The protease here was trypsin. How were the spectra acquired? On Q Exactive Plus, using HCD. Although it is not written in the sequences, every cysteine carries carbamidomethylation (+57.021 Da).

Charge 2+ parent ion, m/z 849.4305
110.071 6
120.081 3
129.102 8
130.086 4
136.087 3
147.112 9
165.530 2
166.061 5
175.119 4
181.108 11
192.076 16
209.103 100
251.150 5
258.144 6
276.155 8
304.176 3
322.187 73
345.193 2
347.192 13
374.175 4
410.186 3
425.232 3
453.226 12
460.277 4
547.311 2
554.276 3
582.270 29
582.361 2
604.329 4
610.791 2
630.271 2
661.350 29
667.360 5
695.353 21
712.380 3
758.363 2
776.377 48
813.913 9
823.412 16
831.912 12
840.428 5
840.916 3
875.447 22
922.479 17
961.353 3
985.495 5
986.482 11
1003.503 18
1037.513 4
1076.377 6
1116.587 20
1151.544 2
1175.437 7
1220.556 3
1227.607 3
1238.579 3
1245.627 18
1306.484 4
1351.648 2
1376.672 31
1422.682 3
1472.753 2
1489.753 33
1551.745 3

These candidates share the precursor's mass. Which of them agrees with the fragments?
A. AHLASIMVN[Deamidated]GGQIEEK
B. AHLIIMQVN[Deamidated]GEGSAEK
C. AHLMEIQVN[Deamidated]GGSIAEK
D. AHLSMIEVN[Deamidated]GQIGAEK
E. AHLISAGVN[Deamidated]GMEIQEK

C. Compare the matched b and y ions: 10 for A, 12 for B, 26 for C, 12 for D and 10 for E.

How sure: confident, 99%
Explained peaks: y1 at 147.112, y2 at 276.155, y3 at 347.192, y4 at 460.277, y5 at 547.311, y6 at 604.329, y7 at 661.350, y8 at 776.377, y9 at 875.447, y10 at 1003.503, y11 at 1116.587, y12 at 1245.627, y13 at 1376.672, y14 at 1489.753, y15²⁺ at 813.913, b2 at 209.103, b3 at 322.187, b4 at 453.226, b5 at 582.270, b6 at 695.353, b7 at 823.412, b8 at 922.479, b9 at 1037.513, b11 at 1151.544, b12 at 1238.579, b15 at 1551.745, y1-H2O at 129.102, y1-NH3 at 130.086, y2-H2O at 258.144, y8-H2O at 758.363, y10-H2O at 985.495, y10-NH3 at 986.482, b3-H2O at 304.176, b12-H2O²⁺ at 610.791, a2 at 181.108, a4 at 425.232, a5 at 554.276, a6 at 667.360, precursor-H2O²⁺ at 840.428, precursor-NH3²⁺ at 840.916, internal-HL at 251.150, internal-LME at 374.175, H immonium at 110.071